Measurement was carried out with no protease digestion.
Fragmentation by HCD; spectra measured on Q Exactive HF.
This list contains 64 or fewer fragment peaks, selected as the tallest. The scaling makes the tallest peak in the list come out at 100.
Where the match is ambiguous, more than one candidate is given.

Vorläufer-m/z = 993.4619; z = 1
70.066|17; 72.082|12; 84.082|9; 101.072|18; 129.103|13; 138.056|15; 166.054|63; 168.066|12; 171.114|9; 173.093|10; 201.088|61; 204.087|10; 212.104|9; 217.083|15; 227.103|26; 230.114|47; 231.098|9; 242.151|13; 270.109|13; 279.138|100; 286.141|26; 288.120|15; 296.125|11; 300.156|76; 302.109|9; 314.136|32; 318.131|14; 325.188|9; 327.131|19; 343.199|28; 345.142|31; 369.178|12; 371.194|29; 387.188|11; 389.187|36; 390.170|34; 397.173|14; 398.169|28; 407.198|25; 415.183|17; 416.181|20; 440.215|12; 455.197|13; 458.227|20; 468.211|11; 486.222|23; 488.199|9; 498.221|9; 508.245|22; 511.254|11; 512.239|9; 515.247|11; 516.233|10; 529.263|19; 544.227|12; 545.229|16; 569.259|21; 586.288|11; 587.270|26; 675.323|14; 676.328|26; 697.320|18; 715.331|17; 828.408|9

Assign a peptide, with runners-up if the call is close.
AEVADTQLM(+15.99) (0.95)

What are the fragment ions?
166.054 y1 | 279.138 y2 | 407.198 y3 | 508.245 y4 | 201.088 b2 | 300.156 b3 | 371.194 b4 | 486.222 b5 | 587.270 b6 | 715.331 b7 | 828.408 b8 | 389.187 y3-H2O | 468.211 b5-H2O | 569.259 b6-H2O | 697.320 b7-H2O | 173.093 a2 | 343.199 a4 | 458.227 a5 | 270.109 ADT-H2O internal | 286.141 VAD internal | 288.120 ADT internal | 327.131 DTQ-H2O internal | 345.142 DTQ internal | 387.188 VADT internal | 415.183 EVAD internal | 416.181 ADTQ internal | 72.082 V immonium | 101.072 Q immonium

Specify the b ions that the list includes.
b2, b3, b4, b5, b6, b7 and b8.

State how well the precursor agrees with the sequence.
The m/z calculates to 993.4557, so the error is +6.2 ppm.